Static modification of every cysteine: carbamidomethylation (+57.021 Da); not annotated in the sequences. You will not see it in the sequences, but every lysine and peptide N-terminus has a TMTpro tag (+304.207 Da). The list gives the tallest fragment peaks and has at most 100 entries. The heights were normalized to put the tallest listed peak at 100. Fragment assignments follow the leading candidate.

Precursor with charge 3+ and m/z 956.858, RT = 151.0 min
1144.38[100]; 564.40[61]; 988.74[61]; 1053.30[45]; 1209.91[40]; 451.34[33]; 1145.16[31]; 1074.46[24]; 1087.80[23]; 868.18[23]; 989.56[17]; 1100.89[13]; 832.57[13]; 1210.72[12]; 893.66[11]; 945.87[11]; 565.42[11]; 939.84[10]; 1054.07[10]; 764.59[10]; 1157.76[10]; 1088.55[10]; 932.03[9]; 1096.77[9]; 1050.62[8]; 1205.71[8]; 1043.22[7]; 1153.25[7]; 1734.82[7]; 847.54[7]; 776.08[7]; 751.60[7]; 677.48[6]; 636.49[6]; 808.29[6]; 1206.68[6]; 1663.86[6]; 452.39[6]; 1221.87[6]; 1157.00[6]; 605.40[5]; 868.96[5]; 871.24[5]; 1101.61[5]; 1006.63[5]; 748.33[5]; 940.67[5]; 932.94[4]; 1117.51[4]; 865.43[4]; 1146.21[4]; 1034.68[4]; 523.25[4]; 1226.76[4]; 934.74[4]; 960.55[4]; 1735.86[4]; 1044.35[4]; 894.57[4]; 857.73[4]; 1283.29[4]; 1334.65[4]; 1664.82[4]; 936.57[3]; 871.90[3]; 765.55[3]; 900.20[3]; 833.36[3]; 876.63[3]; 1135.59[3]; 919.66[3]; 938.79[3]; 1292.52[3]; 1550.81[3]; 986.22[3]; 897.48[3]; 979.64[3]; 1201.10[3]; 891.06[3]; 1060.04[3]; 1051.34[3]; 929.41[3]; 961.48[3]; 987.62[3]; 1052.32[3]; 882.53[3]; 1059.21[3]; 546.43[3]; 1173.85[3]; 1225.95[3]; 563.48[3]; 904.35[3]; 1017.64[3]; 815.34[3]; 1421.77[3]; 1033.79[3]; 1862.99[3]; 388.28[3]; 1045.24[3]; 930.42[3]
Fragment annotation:
mz,ion
451.34,y1
564.40,y2
677.48,y3
764.59,y4
893.66,y5
1006.63,y6
748.33,b4
847.54,b5
960.55,b6
1074.46,b7
1292.52,b9
1421.77,b10
1550.81,b11
776.08,b11^2+
1734.82,b13
868.18,b13^2+
1862.99,b14
932.03,b14^2+
988.74,b15^2+
1053.30,b16^2+
1096.77,b17^2+
1209.91,b19^2+
546.43,y2-18
1087.80,b17-18^2+
1144.38,b18-18^2+
832.57,y12^2+ or b12^2+
452.39,y1 M+1
565.42,y2 M+1
765.55,y4 M+1
894.57,y5 M+1
961.48,b6 M+1
1735.86,b13 M+1
Call: NEAEVINMSEELAQLESILK
Probability: 99%
PTMs: only the fixed ones
Formula: C112[13C]14H212N26[15N]4O42S
Matched intensity: 60%
Cleavages seen: 14 of 19
Observed mass: 2867.552 Da

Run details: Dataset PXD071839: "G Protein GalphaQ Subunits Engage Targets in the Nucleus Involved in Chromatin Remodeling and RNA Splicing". Organism of origin: Homo sapiens. Biotin labeling (500 µM, 1 h), streptavidin pulldown, on-bead trypsin digestion, TMT10plex labeling, high-pH reversed-phase fractionation into 8 fractions; nano-LC C18 on Orbitrap Fusion with multinotch SPS-MS3; Proteome Discoverer 2.4. Sample details: strain: HEK293A; material: cells; extract: streptavidin pulldown of biotinylated proteins; multiplexed conditions: Galphaq(Q209L)-TurboID, Galphaq(wild type)-TurboID, TurboID-CaaX control. The sample was digested using trypsin. Spectra were acquired by CID fragmentation; the instrument was Orbitrap Fusion. The fragment scans are low resolution (about ±0.5 m/z).